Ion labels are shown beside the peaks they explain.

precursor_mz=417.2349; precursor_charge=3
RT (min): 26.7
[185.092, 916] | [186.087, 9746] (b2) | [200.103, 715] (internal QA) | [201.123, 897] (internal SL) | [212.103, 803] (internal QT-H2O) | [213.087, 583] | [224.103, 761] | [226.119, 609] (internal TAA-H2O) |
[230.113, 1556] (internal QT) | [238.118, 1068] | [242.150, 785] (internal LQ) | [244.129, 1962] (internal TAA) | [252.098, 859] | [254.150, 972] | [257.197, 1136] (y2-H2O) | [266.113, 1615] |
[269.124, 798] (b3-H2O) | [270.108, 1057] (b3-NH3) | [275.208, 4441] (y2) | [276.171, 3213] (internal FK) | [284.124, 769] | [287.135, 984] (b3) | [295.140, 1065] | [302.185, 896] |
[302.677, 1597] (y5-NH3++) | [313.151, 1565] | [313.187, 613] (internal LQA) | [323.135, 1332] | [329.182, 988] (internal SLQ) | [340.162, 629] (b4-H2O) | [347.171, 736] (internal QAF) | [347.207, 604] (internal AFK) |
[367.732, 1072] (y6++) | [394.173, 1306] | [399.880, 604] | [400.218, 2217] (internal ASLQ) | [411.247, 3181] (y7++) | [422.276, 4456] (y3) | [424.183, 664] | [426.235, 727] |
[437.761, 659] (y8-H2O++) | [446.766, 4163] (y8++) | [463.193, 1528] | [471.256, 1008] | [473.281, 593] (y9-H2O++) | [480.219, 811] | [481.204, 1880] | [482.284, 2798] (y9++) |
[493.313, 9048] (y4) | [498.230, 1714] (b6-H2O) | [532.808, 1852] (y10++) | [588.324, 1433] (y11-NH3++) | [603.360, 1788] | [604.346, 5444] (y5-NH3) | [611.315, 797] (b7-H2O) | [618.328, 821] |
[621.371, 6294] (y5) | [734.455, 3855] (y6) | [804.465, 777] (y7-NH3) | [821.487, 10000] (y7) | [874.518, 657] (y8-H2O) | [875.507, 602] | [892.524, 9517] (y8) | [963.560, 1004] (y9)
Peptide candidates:
  GQTAASLQAFKK (99%)
PTMs: none; Molecular formula: C55H92N16O17; Monoisotopic mass: 1248.6826 Da; Precursor mass error: +0.2 ppm; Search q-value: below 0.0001; Neutral mass: 1248.683 Da

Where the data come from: Sample species: Thermochaetoides thermophila. Conditions of this sample: material: purified mitochondrial complex I. Digestion was done with trypsin. Spectra were acquired by HCD fragmentation; the instrument was Orbitrap Fusion Lumos.